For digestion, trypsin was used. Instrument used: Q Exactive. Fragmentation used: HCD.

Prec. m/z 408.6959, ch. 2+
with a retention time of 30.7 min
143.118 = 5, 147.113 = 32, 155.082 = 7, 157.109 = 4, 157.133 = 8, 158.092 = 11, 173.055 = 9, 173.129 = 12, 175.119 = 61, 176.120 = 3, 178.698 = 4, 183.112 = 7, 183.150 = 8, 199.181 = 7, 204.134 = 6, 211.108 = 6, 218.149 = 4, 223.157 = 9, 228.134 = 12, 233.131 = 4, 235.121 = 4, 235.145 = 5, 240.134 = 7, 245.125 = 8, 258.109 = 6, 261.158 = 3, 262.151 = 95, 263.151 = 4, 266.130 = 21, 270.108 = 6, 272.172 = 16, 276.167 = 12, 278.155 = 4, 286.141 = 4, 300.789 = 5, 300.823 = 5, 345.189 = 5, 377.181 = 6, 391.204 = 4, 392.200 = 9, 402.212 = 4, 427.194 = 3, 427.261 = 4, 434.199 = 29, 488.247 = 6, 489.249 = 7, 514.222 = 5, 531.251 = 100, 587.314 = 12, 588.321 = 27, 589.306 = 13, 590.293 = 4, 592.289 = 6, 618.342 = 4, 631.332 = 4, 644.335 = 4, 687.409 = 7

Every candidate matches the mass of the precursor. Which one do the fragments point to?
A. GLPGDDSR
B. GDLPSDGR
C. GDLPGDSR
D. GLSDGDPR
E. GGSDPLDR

Candidate C, GDLPGDSR. The number of matched b and y ions is 3 for A, 7 for B, 9 for C, 2 for D and 1 for E.

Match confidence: 99%
Annotation: 155.082 = internal PG, 157.109 = y1-H2O, 158.092 = y1-NH3, 173.055 = b2, 175.119 = y1, 245.125 = y2-NH3, 262.151 = y2, 266.130 = y5^2, 270.108 = internal PGD, 286.141 = b3, 377.181 = y3, 434.199 = y4, 514.222 = y5-NH3, 531.251 = y5, 644.335 = y6